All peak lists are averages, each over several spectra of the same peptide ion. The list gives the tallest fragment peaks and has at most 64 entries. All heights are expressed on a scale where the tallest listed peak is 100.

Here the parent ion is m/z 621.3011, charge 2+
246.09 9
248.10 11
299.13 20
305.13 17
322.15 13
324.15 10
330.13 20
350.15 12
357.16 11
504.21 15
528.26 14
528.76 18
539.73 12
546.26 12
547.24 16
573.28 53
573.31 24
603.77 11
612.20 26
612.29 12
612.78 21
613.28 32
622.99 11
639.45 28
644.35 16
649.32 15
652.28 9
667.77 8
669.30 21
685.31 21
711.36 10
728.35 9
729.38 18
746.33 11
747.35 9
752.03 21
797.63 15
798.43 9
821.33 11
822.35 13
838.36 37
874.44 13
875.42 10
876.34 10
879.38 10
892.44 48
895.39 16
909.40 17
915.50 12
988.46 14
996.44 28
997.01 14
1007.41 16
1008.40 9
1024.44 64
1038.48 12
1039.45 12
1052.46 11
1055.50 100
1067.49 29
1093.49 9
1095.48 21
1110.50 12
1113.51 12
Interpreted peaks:
| m/z | ion |
|---|---|
| 573.28 | y5 |
| 729.38 | y6 +R |
| 892.44 | y7 +Y |
| 1055.50 | y8 +Y |
| 528.26 | y8 2+ |
| 350.15 | b2 +WY |
| 669.30 | b4 +YR |
| 895.39 | b6 +PE |
| 1024.44 | b7 +E |
| 1095.48 | b8 +A |
| 874.44 | y7-H2O |
| 875.42 | y7-NH3 |
| 1038.48 | y8-NH3 |
| 652.28 | b4-NH3 |
| 1007.41 | b7-NH3 |
| 504.21 | b7-NH3 2+ |
| 539.73 | b8-NH3 2+ |
| 996.44 | a7 |
| 1067.49 | a8 |
| 612.29 | prec-H2O 2+ |
| 612.78 | prec-NH3 2+ |
| 330.13 | int. EEA |
| 546.26 | int. YRPE |
| 528.76 | y8 2+ isotope |
| 1008.40 | b7-NH3 isotope |
Plausible peptides: {"WYYRPEEAK": 0.99}
Chemical formula: C59H80N14O16
Theoretical neutral mass: 1240.5877 Da
Matched intensity: 51%
Order not fixed by the main ion series: P5-E6

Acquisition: In terms of species, the sample is from Zea mays. MS/MS fragmentation: CID.